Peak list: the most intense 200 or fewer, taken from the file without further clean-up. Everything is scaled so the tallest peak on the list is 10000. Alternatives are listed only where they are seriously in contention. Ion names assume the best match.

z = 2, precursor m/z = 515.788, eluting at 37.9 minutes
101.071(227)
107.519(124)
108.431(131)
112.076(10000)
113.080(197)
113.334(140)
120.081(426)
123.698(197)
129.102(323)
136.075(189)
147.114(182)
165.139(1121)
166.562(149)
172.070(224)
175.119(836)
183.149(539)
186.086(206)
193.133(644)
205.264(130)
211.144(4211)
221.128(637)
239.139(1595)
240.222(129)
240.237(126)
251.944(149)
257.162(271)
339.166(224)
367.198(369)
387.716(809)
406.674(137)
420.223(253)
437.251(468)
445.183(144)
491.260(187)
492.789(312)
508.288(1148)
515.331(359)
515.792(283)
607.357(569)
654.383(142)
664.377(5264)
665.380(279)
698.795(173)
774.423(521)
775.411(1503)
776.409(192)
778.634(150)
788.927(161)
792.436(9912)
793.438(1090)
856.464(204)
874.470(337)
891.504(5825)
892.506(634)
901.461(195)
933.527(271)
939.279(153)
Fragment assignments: a1 (112.076), y7 (792.436), y8 (891.504), y6 (664.377), a2 (211.144), b2 (239.139), y7-17 (775.411), y4 (508.288), y7 13C (793.438), y1 (175.119), b2-18 (221.128), y8 13C (892.506), y5 (607.357), y3 (437.251), b3 (367.198), y8-17 (874.470), y6 13C (665.380), y2-17 (257.162), y3-17 (420.223), imm(Q) (101.071), int. QG (186.086), b8 (856.464), a1 13C (113.080), y7-17 13C (776.409), imm(Y) (136.075), y4-17 (491.260)
Proposed peptide: (+42.01)-PVQGVAYVR (very strong, 99%)
Modifications: acetylation on the N-terminus; Molecular formula: C47H75N13O13; Matched intensity: 84%; Cleavages seen: 7 of 8; Neutral mass: 1029.561 Da; Order not fixed by the main ion series: Y7-V8

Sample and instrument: Sample from Homo sapiens. The sample was digested using trypsin. Fragmented by HCD.